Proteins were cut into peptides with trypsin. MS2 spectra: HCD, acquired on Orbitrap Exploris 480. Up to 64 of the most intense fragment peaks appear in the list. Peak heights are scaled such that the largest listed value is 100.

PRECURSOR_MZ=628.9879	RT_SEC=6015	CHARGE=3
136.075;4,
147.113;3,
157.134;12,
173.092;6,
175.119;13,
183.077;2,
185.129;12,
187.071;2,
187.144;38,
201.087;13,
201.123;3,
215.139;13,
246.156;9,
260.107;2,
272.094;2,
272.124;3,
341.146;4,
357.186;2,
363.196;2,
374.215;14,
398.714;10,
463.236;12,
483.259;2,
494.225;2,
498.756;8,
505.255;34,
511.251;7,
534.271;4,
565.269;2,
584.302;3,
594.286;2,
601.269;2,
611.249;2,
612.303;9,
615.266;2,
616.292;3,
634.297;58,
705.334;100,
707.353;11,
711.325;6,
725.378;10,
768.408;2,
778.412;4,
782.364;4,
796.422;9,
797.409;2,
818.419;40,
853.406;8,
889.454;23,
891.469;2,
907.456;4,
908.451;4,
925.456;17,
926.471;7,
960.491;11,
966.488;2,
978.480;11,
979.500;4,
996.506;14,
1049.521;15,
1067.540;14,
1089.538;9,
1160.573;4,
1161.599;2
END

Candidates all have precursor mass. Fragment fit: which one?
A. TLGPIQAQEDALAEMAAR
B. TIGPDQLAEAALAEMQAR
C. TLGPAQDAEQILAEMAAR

B, namely TIGPDQLAEAALAEMQAR.

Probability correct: 99%
Annotation: [(157.134, "int. LA-CO"), (173.092, "int. AE-CO"), (175.119, "y1"), (183.077, "int. AE-H2O"), (185.129, "int. LA"), (187.144, "a2"), (201.087, "int. AE"), (215.139, "b2"), (246.156, "y2"), (260.107, "int. MQ"), (272.124, "int. AEA"), (341.146, "int. PDQ"), (357.186, "y3-NH3"), (374.215, "y3"), (505.255, "y4"), (584.302, "a6"), (594.286, "b6-H2O"), (612.303, "b6"), (616.292, "y5-H2O"), (634.297, "y5"), (705.334, "y6"), (725.378, "b7"), (778.412, "b8-H2O"), (796.422, "b8"), (818.419, "y7"), (889.454, "y8"), (907.456, "b9-H2O"), (925.456, "b9"), (960.491, "y9"), (978.480, "b10-H2O"), (996.506, "b10"), (1049.521, "b11-H2O"), (1067.540, "b11"), (1089.538, "y10"), (1160.573, "y11")]